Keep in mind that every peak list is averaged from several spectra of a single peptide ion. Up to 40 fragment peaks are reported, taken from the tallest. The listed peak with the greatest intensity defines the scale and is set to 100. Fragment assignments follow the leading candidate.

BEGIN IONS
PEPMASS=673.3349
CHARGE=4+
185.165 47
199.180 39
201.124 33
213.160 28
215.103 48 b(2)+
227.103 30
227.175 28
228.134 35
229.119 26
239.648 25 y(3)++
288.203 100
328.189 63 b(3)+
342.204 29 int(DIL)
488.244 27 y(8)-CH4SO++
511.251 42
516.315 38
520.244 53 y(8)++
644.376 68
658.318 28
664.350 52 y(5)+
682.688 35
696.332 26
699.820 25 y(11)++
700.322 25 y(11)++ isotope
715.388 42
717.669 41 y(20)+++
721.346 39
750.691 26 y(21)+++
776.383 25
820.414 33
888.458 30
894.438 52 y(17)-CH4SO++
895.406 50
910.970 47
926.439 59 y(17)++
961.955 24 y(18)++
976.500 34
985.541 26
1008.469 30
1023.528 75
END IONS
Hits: {"VDILVNNAGGGGPKPFDM[+15.9949]PMADFRR": "50%", "VDILVNNAGGGGPKPFDMPM[+15.9949]ADFRR": "40%"}
Protein match: 7alpha-hydroxysteroid dehydrogenase (hdhA, P0AET8)
Location: 89-113

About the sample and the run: Sample from Escherichia coli. The method of fragmentation was HCD.